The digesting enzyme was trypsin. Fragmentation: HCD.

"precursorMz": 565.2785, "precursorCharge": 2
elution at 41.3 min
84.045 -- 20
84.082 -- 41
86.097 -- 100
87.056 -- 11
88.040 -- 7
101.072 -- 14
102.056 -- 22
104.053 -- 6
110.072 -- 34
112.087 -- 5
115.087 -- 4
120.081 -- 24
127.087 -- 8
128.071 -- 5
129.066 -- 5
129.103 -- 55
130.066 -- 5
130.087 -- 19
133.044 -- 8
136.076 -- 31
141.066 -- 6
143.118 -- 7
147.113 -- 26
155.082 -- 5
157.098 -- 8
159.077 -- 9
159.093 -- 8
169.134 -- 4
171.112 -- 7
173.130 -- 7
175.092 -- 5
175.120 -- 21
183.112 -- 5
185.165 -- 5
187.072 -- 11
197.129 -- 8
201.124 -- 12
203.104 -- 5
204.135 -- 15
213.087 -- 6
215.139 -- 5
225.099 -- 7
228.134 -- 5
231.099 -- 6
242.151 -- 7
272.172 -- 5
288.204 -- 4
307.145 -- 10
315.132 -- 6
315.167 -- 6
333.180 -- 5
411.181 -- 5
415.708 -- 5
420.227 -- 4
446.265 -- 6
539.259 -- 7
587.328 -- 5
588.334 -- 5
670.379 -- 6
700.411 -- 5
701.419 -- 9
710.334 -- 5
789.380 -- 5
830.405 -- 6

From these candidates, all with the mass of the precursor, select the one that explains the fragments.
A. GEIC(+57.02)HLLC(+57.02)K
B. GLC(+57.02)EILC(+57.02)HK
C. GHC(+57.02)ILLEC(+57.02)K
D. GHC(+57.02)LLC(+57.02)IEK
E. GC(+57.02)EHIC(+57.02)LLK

A, i.e. GEIC(+57.02)HLLC(+57.02)K. The matched b and y ions number 8 for A, 3 for B, 2 for C, 1 for D and 1 for E.

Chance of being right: 0.99
Annotated peaks: 86.097 [imm(L/I)]; 129.103 [y1-H2O]; 84.082 [imm(K-NH3)]; 110.072 [imm(H)]; 147.113 [y1]; 102.056 [imm(E)]; 84.045 [imm(E-H2O)]; 130.087 [y1-NH3]; 187.072 [b2]; 307.145 [y2]; 159.077 [a2]; 133.044 [imm(C(cam))]; 670.379 [y5]; 830.405 [y6]; 415.708 [y6(2+)]; 411.181 [int(IC(+57.02)H)]; 710.334 [b6]; 420.227 [y3]